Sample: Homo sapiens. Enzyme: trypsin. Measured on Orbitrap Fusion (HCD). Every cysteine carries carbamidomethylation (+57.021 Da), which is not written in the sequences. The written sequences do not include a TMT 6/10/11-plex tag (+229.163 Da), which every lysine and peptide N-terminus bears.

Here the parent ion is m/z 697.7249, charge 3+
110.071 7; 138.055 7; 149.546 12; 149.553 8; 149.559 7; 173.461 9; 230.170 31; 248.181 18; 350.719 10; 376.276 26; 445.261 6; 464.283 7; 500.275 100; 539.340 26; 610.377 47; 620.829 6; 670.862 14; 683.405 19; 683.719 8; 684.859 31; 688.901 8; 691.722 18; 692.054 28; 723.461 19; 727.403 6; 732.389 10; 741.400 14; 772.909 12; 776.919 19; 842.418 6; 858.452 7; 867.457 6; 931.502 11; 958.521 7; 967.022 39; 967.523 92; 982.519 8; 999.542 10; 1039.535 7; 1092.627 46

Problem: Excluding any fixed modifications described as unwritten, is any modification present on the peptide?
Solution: Modifications to report: none.

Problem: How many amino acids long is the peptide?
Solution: Residues: 15.

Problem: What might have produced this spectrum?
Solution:
1. SQVRPSDGPSQIAYK (99%)

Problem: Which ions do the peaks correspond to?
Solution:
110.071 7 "unassigned"; 138.055 7 "unassigned"; 149.546 12 "unassigned"; 149.553 8 "unassigned"; 149.559 7 "unassigned"; 173.461 9 "unassigned"; 230.170 31 "cleaved tag"; 248.181 18 "unassigned"; 350.719 10 "b4 2+"; 376.276 26 "y1"; 445.261 6 "b2"; 464.283 7 "unassigned"; 500.275 100 "b7 2+"; 539.340 26 "y2"; 610.377 47 "y3"; 620.829 6 "b10 2+"; 670.862 14 "unassigned"; 683.405 19 "b4-NH3"; 683.719 8 "unassigned"; 684.859 31 "b11 2+"; 688.901 8 "unassigned"; 691.722 18 "prec-H2O 3+"; 692.054 28 "prec-NH3 3+"; 723.461 19 "y4"; 727.403 6 "unassigned"; 732.389 10 "b12-H2O 2+"; 741.400 14 "b12 2+"; 772.909 12 "unassigned"; 776.919 19 "b13 2+"; 842.418 6 "unassigned"; 858.452 7 "b14 2+"; 867.457 6 "unassigned"; 931.502 11 "unassigned"; 958.521 7 "unassigned"; 967.022 39 "unassigned"; 967.523 92 "unassigned"; 982.519 8 "b7-NH3"; 999.542 10 "b7"; 1039.535 7 "b8-NH3"; 1092.627 46 "y8"